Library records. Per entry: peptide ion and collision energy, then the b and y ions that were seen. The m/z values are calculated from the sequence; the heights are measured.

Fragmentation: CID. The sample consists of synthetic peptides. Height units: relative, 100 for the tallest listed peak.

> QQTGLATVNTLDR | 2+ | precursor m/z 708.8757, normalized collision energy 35
257.124 1 b2
290.146 1 y2
403.230 1 y3
504.278 3 y4
528.278 1 b5
580.817 3 y11²⁺
618.321 15 y5
700.362 100 b7
717.389 7 y6
818.437 18 y7
889.474 22 y8
1002.558 2 y9
1059.579 3 y10
1160.627 5 y11

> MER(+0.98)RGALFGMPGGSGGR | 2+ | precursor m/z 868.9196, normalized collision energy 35
261.090 2 b2
376.194 2 y4
433.215 1 y5
574.277 4 b4
587.290 18 y7
631.298 1 b5
652.816 1 b12²⁺
660.336 40 y14²⁺
702.335 1 b6
718.330 6 y8
724.842 2 b14²⁺
738.878 100 y15²⁺
775.352 12 y9
781.864 1 b16²⁺
803.399 2 y16²⁺
815.419 3 b7
922.420 10 y10
962.488 3 b8
1019.509 2 b9
1035.504 2 y11
1106.541 5 y12
1150.550 14 b10
1163.563 19 y13
1304.624 2 b12
1319.664 2 y14
1562.720 2 b16

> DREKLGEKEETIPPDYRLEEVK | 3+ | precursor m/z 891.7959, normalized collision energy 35
375.224 1 y3
401.178 2 b3
414.714 1 b7²⁺
468.761 5 y7²⁺
478.762 3 b8²⁺
529.273 3 b4
543.283 2 b9²⁺
574.801 3 y9²⁺
607.804 5 b10²⁺
623.327 38 y10²⁺
642.357 3 b5
658.328 10 b11²⁺
679.869 2 y11²⁺
699.378 2 b6
714.870 100 b12²⁺
730.393 3 y12²⁺
763.396 7 b13²⁺
773.452 3 y6
794.914 2 y13²⁺
828.421 15 b7
859.436 21 y14²⁺
869.436 29 b15²⁺
923.483 4 y15²⁺
936.515 24 y7
950.968 2 b16²⁺
956.516 3 b8
988.005 2 y16²⁺
1016.515 2 y17²⁺
1029.019 1 b17²⁺
1051.542 7 y8
1073.057 2 y18²⁺
1085.559 5 b9
1137.105 4 y19²⁺
1148.595 10 y9
1150.082 8 b19²⁺
1201.626 3 y20²⁺
1214.601 25 b10
1245.647 74 y10
1264.137 9 b21²⁺
1315.649 1 b11
1358.731 2 y11
1428.733 13 b12
1459.779 2 y12
1737.865 1 b15

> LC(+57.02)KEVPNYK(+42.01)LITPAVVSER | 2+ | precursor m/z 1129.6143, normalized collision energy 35
391.194 2 y3
402.217 1 b3
490.262 3 y4
531.260 9 b4
589.330 1 y5
630.328 24 b5
757.420 36 y7
814.954 6 y14²⁺
841.424 2 b7
858.468 40 y8
864.488 3 y15²⁺
971.552 15 y9
993.057 15 y17²⁺
1004.487 5 b8
1073.072 3 y18²⁺
1084.636 20 y10
1174.593 7 b9
1254.742 12 y11
1287.677 8 b10
1400.761 19 b11
1417.805 5 y12
1501.808 15 b12
1531.848 3 y13
1628.901 100 y14
1727.969 6 y15
1768.967 2 b15
1857.012 3 y16
1868.035 3 b16

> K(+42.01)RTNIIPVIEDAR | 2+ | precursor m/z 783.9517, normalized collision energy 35
246.156 25 y2
327.214 1 b2
361.183 4 y3
490.226 2 y4
542.305 2 b4
603.310 2 y5
603.864 1 b10²⁺
655.389 4 b5
768.473 19 b6
799.431 18 y7
912.515 7 y8
964.594 6 b8
1025.599 3 y9
1077.678 4 b9
1139.642 3 y10
1206.720 10 b10
1240.690 8 y11
1321.747 100 b11
1392.785 5 b12

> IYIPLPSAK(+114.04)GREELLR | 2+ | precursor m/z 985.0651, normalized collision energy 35
277.155 1 b2
390.239 2 b3
401.287 15 y3
487.292 5 b4
530.330 17 y4
557.820 1 y8²⁺
593.339 3 y9²⁺
600.376 1 b5
655.883 12 b11²⁺
659.372 10 y5
685.381 28 y11²⁺
741.923 2 y12²⁺
784.460 1 b7
784.925 1 b13²⁺
790.449 100 y13²⁺
815.473 2 y6
841.467 1 b14²⁺
846.991 27 y14²⁺
855.497 12 b8
872.495 5 y7
898.009 2 b15²⁺
928.523 18 y15²⁺
1097.635 7 b9
1114.633 2 y8
1185.670 2 y9
1272.702 2 y10
1310.758 11 b11
1369.755 14 y11
1439.801 13 b12
1482.839 2 y12
1568.843 18 b13
1579.891 14 y13
1681.927 3 b14
1795.011 24 b15

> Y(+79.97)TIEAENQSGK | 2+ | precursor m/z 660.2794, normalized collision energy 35
204.134 2 y2
291.166 13 y3
345.085 14 b2
419.225 6 y4
458.169 10 b3
488.241 11 y9²⁺
533.268 42 y5
538.765 3 y10²⁺
587.211 40 b4
733.348 100 y7
787.291 16 b6
862.390 83 y8
901.334 5 b7
975.474 30 y9
1029.392 14 b8
1076.522 1 y10
1116.425 7 b9
1173.446 3 b10

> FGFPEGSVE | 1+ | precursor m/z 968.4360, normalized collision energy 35
391.182 1 y4
449.218 1 b4
520.225 9 y5
578.261 9 b5
617.278 100 y6
635.282 8 b6
722.314 15 b7
764.346 24 y7
821.383 39 b8

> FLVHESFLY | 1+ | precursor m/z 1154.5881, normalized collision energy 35
497.287 5 b4
626.330 17 b5
713.362 19 b6
795.367 16 y6
860.430 45 b7
894.436 5 y7
973.514 100 b8

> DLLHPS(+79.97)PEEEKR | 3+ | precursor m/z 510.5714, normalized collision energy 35
175.119 2 y1
229.118 6 b2
281.153 1 y4²⁺
303.214 3 y2
342.202 1 b3
345.674 2 y5²⁺
394.201 13 y6²⁺
420.686 1 b7²⁺
432.257 8 y3
477.700 100 y7²⁺
479.261 13 b4
485.208 2 b8²⁺
526.226 10 y8²⁺
561.299 2 y4
594.756 14 y9²⁺
614.250 1 b10²⁺
651.298 17 y10²⁺
707.840 2 y11²⁺
743.312 1 b6
787.394 1 y6
1051.446 1 y8

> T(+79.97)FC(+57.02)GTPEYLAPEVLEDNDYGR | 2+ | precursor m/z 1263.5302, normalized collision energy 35
395.204 6 y3
489.120 2 b3
510.231 4 y4
624.274 6 y5
647.190 2 b5
689.318 1 y12²⁺
739.301 13 y6
868.343 10 y7
873.285 1 b7
891.913 3 y15²⁺
940.439 8 y16²⁺
981.427 18 y8
1019.474 7 y18²⁺
1036.348 3 b8
1080.496 9 y9
1099.489 10 y19²⁺
1149.432 4 b9
1173.023 2 y20²⁺
1209.538 5 y10
1220.469 8 b10
1306.591 100 y11
1317.522 2 b11
1377.628 47 y12
1490.712 17 y13
1545.633 1 b13
1653.776 8 y14
1782.818 3 y15
1787.760 2 b15
1879.871 22 y16
1902.787 1 b16

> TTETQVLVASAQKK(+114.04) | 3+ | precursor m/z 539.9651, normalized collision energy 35
203.103 14 b2
332.145 2 b3
338.193 6 y5²⁺
373.711 10 y6²⁺
389.251 4 y2
423.246 9 y7²⁺
433.193 1 b4
479.788 5 y8²⁺
517.309 14 y3
529.322 4 y9²⁺
561.251 1 b5
588.346 12 y4
593.351 3 y10²⁺
643.875 25 y11²⁺
660.320 5 b6
675.378 23 y5
679.370 2 b13²⁺
708.396 100 y12²⁺
746.416 17 y6
758.920 9 y13²⁺
773.404 8 b7
845.484 7 y7
872.472 4 b8
958.568 1 y8

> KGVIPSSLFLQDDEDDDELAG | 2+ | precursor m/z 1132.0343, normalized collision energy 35
398.276 28 b4
504.230 2 y5
582.361 8 b6
585.848 3 b11²⁺
619.257 2 y6
643.361 2 b12²⁺
669.393 6 b7
700.875 3 b13²⁺
734.284 2 y7
765.396 2 b14²⁺
782.477 25 b8
822.909 2 b15²⁺
863.326 4 y8
880.423 4 b16²⁺
929.545 42 b9
937.936 11 b17²⁺
978.353 4 y9
1002.458 51 b18²⁺
1042.630 42 b10
1059.000 68 b19²⁺
1093.380 8 y10
1094.518 100 b20²⁺
1170.688 37 b11
1221.439 14 y11
1285.715 14 b12
1334.523 16 y12
1400.742 8 b13
1481.591 11 y13
1529.785 8 b14
1594.676 2 y14
1644.812 4 b15
1681.708 2 y15
1759.839 6 b16
1865.792 34 y17
1874.865 3 b17
1978.876 4 y18